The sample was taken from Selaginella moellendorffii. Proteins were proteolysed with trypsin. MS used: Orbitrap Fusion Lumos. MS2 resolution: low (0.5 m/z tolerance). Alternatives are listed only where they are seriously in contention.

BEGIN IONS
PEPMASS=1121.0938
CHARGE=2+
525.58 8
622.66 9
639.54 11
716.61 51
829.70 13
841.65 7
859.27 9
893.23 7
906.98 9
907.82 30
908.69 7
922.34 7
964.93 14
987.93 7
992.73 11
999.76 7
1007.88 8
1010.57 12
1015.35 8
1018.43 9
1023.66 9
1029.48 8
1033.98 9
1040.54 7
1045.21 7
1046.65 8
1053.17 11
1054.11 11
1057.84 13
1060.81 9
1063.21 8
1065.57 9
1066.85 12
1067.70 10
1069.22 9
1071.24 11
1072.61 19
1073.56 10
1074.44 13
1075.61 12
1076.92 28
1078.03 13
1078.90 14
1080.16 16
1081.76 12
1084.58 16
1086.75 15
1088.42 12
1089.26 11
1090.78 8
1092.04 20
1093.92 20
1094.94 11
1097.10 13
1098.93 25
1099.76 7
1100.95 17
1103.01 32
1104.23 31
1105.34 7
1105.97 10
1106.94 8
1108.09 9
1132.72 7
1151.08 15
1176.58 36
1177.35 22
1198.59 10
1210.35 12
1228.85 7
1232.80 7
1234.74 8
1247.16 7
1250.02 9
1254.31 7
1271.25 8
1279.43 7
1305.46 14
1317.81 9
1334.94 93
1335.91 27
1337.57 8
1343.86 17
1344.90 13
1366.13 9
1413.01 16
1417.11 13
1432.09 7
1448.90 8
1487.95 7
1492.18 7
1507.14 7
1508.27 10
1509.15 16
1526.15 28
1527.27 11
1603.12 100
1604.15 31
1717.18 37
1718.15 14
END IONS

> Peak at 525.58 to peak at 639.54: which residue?
The gap is 113.96, which matches asparagine (N), residue mass 114.04.

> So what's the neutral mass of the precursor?
The calculation (m/z − 1.00728) × 2 returns 2240.173 Da.

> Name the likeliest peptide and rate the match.
IVNVVNPGNPSGTYLPEETLK [secure]

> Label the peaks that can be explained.
ion	m/z
y6	716.61
y7	829.70
y8	992.73
y9	1093.92
y12	1334.94
y13	1448.90
y15	1603.12
y16	1717.18
y16++	859.27
y19++	1015.35
b5	525.58
b6	639.54
b9	907.82
b13	1250.02
b14	1413.01
b15	1526.15
y13-NH3	1432.09
y14-H2O	1487.95
b6-NH3	622.66
b10-NH3	987.93
b15-NH3	1509.15
b9 isotope	908.69
y9 isotope	1094.94
y12 isotope	1335.91
b15 isotope	1527.27
y15 isotope	1604.15
y16 isotope	1718.15

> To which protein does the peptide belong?
Aminotransferase class I/classII large domain-containing protein (SELMODRAFT_154248, D8SCG2), residues 165 to 185 (other genes whose proteins hold it: 1).